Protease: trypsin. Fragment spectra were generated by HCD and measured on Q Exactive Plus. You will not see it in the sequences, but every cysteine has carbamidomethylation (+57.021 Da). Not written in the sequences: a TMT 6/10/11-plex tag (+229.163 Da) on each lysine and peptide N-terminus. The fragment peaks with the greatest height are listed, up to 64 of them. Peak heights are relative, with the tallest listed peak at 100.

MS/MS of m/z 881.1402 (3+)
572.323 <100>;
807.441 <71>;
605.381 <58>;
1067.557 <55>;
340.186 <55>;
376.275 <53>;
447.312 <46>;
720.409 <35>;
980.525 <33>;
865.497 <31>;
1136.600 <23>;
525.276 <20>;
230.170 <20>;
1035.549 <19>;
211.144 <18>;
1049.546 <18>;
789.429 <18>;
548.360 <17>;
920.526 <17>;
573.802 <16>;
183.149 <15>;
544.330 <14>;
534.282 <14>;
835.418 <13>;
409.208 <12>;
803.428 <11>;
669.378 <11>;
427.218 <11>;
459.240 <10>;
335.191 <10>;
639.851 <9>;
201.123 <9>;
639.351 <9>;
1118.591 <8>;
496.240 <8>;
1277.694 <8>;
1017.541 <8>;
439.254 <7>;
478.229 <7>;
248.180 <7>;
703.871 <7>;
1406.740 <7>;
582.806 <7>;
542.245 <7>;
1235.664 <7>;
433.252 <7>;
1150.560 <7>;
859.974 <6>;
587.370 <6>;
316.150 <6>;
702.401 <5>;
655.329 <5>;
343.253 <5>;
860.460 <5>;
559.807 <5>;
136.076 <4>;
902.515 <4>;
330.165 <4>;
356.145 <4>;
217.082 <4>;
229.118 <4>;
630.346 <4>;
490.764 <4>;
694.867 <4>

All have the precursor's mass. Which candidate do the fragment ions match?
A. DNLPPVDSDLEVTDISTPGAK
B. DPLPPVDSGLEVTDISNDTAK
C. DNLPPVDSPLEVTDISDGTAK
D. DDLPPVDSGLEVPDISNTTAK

C
Matched b and y ions by option: 10 for A, 3 for B, 18 for C and 3 for D.

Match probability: 0.99
Marked peaks: 376.28 y1, 447.31 y2, 548.36 y3, 605.38 y4, 720.41 y5, 807.44 y6, 920.53 y7, 1035.55 y8, 1136.60 y9, 1235.66 y10, 459.24 b2, 572.32 b3, 669.38 b4, 865.50 b6, 980.53 b7, 1067.56 b8, 1277.69 b10, 1406.74 b11, 587.37 y4-H2O, 702.40 y5-H2O, 789.43 y6-H2O, 902.52 y7-H2O, 1017.54 y8-H2O, 1118.59 y9-H2O, 1049.55 b8-H2O, 544.33 a3, 183.15 int(LP-CO), 201.12 int(VT), 211.14 int(LP), 217.08 int(TD), 229.12 int(EV), 316.15 int(VTD), 330.17 int(EVT), 340.19 int(PLE), 409.21 int(PPVD), 427.22 int(SPLE), 439.25 int(PLEV), 496.24 int(PPVDS), 655.33 int(PLEVTD), 230.17 cleaved tag